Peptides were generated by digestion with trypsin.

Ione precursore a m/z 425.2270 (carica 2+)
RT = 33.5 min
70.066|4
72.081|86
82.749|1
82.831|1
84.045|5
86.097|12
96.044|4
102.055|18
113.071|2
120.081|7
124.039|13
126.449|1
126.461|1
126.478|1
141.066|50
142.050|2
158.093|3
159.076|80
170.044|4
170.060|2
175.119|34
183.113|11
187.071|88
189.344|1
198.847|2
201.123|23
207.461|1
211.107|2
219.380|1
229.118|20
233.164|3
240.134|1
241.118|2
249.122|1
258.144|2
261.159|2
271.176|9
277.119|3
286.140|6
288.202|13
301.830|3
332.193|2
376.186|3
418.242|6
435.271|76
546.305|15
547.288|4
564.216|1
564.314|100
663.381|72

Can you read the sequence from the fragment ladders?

From precursor m/z 425.2270 and charge 2+, the neutral mass comes to 848.439 Da.

In the y series, reading runs from the C-terminus and begins at water plus a proton (19.018):
y1 175.119: +156.101 = R
y2 288.202: +113.083 = L/I
y3 435.271: +147.069 = F
y4 564.314: +129.043 = E
y5 663.381: +99.067 = V
Whole peptide (MH+) minus the last y ion: 186.07 = a gap consistent with W, or A + D, or E + G

We read the b series from the N-terminus, starting from a proton (1.007):
b? 187.071: +186.064 = a gap consistent with W, or A + D, or E + G
b? 286.140: +99.069 = V

Together the steps give <186.064>VEFLR, with each open stretch written as its mass. Any L could be I.

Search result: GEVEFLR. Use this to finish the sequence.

186.064 Da is GE, whose residues add up to 186.064.
Whole peptide: calculated 848.439 Da, measured 848.439.

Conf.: very high, 99%
Peak identities:
- 564.31: y(4)
- 187.07: b(2)
- 72.08: imm V
- 159.08: a(2)
- 435.27: y(3)
- 663.38: y(5)
- 175.12: y(1)
- 201.12: int. EV-CO
- 229.12: int. EV
- 102.06: imm E
- 546.31: y(4)-H2O
- 288.20: y(2)
- 86.10: imm L/I
- 271.18: y(2)-NH3
- 120.08: imm F
- 418.24: y(3)-NH3
- 286.14: b(3)
- 84.05: imm E-H2O
- 547.29: y(4)-NH3
- 233.16: int. FL-CO
- 376.19: int. VEF
- 277.12: int. EF
- 158.09: y(1)-NH3
- 211.11: int. EV-H2O
- 261.16: int. FL
- 332.19: y(5)^2
- 258.14: a(3)
- 249.12: int. EF-CO